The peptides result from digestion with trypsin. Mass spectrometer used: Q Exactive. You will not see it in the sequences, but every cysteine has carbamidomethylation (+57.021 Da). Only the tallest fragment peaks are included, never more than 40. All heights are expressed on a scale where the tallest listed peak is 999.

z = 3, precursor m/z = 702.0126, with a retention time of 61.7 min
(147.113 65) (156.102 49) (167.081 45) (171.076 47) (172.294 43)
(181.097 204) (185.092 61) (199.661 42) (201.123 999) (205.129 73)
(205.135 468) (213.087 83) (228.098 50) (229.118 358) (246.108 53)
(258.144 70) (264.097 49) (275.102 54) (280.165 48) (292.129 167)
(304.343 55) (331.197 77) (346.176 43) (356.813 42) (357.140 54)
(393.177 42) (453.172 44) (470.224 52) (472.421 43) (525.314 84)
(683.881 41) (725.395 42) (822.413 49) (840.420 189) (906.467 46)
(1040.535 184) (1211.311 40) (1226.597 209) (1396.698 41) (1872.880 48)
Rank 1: DLYQTSGIGETVDAEHIQK [0.90]
Precursor error: +1.9 ppm | Backbone bonds with an ion: 8 of 18 | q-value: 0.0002 | Order taken from the database: D1-L2, Y3-S6, G7-I8, G9-E10, T11-V12, A14-E15, H16-Q18
Peaks accounted for:
(147.113 65)(y1) (156.102 49)(?) (167.081 45)(?) (171.076 47)(?) (172.294 43)(?)
(181.097 204)(?) (185.092 61)(?) (199.661 42)(?) (201.123 999)(a2) (205.129 73)(?)
(205.135 468)(?) (213.087 83)(?) (228.098 50)(internal-TSG-H2O) (229.118 358)(b2) (246.108 53)(internal-TSG)
(258.144 70)(y2-NH3) (264.097 49)(?) (275.102 54)(?) (280.165 48)(?) (292.129 167)(internal-YQ)
(304.343 55)(?) (331.197 77)(?) (346.176 43)(?) (356.813 42)(?) (357.140 54)(?)
(393.177 42)(internal-YQT) (453.172 44)(internal-DAEH) (470.224 52)(?) (472.421 43)(?) (525.314 84)(y4)
(683.881 41)(?) (725.395 42)(y6) (822.413 49)(y7-H2O) (840.420 189)(y7) (906.467 46)(?)
(1040.535 184)(y9) (1211.311 40)(?) (1226.597 209)(y11) (1396.698 41)(y13) (1872.880 48)(?)